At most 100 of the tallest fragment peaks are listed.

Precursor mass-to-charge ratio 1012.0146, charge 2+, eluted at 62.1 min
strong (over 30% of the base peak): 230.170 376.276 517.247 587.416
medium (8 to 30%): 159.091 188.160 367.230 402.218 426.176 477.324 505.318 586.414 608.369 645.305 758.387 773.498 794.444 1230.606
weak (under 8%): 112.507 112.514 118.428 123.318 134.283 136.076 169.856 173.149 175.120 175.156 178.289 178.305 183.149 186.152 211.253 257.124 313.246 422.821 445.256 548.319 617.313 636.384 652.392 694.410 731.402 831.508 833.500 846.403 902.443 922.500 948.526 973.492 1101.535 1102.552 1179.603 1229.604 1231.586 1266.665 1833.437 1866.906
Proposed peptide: [TMT6plex]-GDDQLSGAQQWMTK[TMT6plex] 0.90
Mods: a TMT 6/10/11-plex tag on the N-terminus and a TMT 6/10/11-plex tag on K14; Theoretical neutral mass: 2022.0246 Da; Error: -4.9 ppm; Intensity explained: 56%; Bond coverage: 11 of 13; Residues whose order the peaks leave open: G1-D2, S6-G7
Peak annotations: 159.091 (immonium W); 230.170 (tag ion); 257.124 (int(GAQ)); 376.276 (y1); 402.218 (b2); 477.324 (y2); 517.247 (b3); 608.369 (y3); 617.313 (a4); 645.305 (b4); 758.387 (b5); 794.444 (y4); 902.443 (b7); 922.500 (y5); 973.492 (b8); 1101.535 (b9); 1229.604 (b10); 1230.606 (b10 iso1)

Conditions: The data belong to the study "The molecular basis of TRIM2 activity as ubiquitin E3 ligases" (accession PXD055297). Species in the dataset: Homo sapiens and Mus musculus. Sample details: method: TMT isobaric labelling, high pH reversed-phase fractionation, nanoLC-MS/MS DDA; fraction: fraction 11. Protease for the digest: trypsin. Fragmentation = HCD.